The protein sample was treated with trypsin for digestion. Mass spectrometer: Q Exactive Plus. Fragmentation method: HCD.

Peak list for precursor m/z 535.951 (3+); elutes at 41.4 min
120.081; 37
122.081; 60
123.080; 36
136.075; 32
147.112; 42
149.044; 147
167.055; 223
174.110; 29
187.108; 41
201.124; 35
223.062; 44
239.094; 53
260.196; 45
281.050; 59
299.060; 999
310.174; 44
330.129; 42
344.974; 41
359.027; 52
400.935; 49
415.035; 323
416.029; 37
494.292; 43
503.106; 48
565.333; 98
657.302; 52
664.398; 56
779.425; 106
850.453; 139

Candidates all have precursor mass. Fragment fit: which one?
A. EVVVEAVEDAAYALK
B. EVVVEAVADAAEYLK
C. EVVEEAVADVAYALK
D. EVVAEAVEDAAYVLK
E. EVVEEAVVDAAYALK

The peptide is EVVEEAVADVAYALK (C). b and y ions matched to peaks: 4 for A, 2 for B, 8 for C, 4 for D and 6 for E.

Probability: 99%
Annotated peaks:
* 850.453 = y_8
* 779.425 = y_7
* 565.333 = y_5
* 664.398 = y_6
* 657.302 = b_6
* 260.196 = y_2
* 310.174 = b_3-18
* 494.292 = y_4
* 330.129 = internal-EEA
* 147.112 = y_1
* 201.124 = a_2
* 136.075 = imm(Y)